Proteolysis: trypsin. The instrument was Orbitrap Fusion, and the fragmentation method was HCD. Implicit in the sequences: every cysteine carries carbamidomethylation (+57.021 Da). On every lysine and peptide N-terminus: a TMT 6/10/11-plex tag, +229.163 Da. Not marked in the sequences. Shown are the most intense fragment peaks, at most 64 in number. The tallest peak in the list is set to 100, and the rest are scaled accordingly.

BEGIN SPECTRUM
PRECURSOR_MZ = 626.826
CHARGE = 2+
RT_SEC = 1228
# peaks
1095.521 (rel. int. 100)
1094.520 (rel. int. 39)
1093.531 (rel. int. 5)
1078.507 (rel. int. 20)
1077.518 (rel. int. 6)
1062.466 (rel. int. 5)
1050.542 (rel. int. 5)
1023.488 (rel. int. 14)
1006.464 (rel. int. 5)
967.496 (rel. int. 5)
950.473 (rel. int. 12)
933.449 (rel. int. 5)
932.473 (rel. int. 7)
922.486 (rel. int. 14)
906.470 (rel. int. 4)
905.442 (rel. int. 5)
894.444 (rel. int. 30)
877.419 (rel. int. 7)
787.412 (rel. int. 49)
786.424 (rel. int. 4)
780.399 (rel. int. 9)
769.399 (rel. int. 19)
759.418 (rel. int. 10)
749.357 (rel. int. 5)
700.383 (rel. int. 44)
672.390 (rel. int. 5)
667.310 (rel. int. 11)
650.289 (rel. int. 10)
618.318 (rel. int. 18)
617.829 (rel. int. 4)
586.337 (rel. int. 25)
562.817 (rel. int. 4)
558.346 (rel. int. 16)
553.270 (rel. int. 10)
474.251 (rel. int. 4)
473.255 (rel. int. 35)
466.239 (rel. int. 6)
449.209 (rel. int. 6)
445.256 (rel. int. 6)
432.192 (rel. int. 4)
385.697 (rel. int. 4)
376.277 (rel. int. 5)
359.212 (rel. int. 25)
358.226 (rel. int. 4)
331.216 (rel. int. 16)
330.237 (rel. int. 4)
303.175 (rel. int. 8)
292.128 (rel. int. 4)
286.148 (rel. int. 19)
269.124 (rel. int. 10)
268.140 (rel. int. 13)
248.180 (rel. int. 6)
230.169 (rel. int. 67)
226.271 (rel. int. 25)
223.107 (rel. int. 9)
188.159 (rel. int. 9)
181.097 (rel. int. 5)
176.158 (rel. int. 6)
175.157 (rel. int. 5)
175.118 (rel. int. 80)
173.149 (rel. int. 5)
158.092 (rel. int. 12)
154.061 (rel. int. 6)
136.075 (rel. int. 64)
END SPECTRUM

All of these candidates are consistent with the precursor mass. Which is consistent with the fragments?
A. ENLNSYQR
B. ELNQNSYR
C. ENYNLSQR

Which one? A, ENLNSYQR. Series b and y, matched ions: 13 for A, 5 for B and 7 for C.

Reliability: 99%
Identified fragments:
136.075  Imm-Y
158.092  y1-NH3
175.118  y1
230.169  intact tag
286.148  y2-NH3
292.128  YQ internal
303.175  y2
331.216  a1
359.212  b1
445.256  a2
449.209  y3-NH3
466.239  y3
473.255  b2
553.270  y4
558.346  a3
586.337  b3
618.318  prec-NH3^2
650.289  y5-NH3
667.310  y5
672.390  a4
700.383  b4
759.418  a5
769.399  b5-H2O
780.399  y6
787.412  b5
877.419  y7-NH3
894.444  y7
922.486  a6
932.473  b6-H2O
933.449  b6-NH3
950.473  b6